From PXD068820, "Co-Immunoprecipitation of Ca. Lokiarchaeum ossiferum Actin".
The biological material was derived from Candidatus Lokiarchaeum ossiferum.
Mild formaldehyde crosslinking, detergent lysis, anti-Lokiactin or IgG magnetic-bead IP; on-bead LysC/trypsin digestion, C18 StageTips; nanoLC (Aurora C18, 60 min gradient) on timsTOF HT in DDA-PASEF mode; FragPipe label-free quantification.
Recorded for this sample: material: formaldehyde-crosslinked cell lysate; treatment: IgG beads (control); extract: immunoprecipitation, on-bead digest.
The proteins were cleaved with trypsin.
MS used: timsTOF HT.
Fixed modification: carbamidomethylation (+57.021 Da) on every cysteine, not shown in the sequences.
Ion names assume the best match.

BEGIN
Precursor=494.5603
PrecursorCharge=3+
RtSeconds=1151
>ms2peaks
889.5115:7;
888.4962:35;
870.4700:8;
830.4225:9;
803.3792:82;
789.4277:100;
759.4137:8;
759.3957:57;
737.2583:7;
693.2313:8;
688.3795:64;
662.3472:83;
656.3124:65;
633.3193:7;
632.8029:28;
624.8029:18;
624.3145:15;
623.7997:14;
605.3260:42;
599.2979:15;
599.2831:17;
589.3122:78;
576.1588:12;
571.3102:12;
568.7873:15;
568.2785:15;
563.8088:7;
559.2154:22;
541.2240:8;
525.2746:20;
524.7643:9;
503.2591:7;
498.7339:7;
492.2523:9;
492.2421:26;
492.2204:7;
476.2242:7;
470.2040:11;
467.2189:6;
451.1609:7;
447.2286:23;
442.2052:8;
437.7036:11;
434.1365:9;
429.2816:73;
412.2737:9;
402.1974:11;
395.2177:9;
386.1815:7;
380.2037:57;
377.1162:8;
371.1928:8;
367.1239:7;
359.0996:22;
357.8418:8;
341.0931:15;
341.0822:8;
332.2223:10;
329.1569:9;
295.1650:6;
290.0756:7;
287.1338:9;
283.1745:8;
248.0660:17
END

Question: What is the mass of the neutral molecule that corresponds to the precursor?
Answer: 1480.659 Da, obtained as 3 × (m/z − 1.00728).

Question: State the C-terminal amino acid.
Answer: K (lysine).

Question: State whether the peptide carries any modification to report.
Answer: Modifications to report: none.

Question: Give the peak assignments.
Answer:
429.2816  y4
589.3122  y5
688.3795  y6
789.4277  y7
395.2177  y7++
888.4962  y8
524.7643  y9++
568.2785  y10++
632.8029  y11++
434.1365  b4
693.2313  b6
623.7997  y11-H2O++
576.1588  b5-H2O
283.1745  int. PGK

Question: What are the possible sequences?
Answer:
1. GCESCVTVCPGKK, 99%

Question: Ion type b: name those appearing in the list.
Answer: b4 and b6.

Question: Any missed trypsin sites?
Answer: Missed after K12; count 1.